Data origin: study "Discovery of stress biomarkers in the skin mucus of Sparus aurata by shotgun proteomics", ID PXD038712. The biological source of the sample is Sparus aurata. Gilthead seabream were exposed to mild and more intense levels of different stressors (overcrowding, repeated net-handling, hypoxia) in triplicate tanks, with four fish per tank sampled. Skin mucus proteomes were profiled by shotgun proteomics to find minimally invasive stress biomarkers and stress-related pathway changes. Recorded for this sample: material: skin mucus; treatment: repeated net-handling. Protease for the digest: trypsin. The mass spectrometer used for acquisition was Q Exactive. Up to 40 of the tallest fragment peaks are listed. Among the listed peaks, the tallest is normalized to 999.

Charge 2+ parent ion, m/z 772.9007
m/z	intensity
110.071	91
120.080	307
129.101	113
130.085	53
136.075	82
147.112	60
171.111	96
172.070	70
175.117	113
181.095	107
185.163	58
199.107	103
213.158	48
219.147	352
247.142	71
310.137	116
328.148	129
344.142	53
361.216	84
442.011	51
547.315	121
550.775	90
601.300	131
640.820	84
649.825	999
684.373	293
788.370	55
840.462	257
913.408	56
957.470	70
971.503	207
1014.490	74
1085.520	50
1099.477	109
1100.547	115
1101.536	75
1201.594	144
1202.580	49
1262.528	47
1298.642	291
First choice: FVPTEMGVHSVSVR
Est. probability: 0.99
Modifications: none
Bonds covered: 9 of 13
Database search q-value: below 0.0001
Measured neutral mass: 1543.787 Da
Residues the ladder does not order: F1-V2, G7-V8, S10-V11, S12-V13
Assignments:
649.825	y12(2+)
219.147	a2
120.080	imm(F)
684.373	y6
1298.642	y12
840.462	y8
971.503	y9
1201.594	y11
601.300	y11(2+)
328.148	internal PTE
547.315	y5
310.137	internal PTE-H2O
1100.547	y10
175.117	y1
181.095	internal PT-H2O
199.107	internal PT
171.111	internal PT-CO
110.071	imm(H)
550.775	y10(2+)
361.216	y3
640.820	y12-H2O(2+)
247.142	b2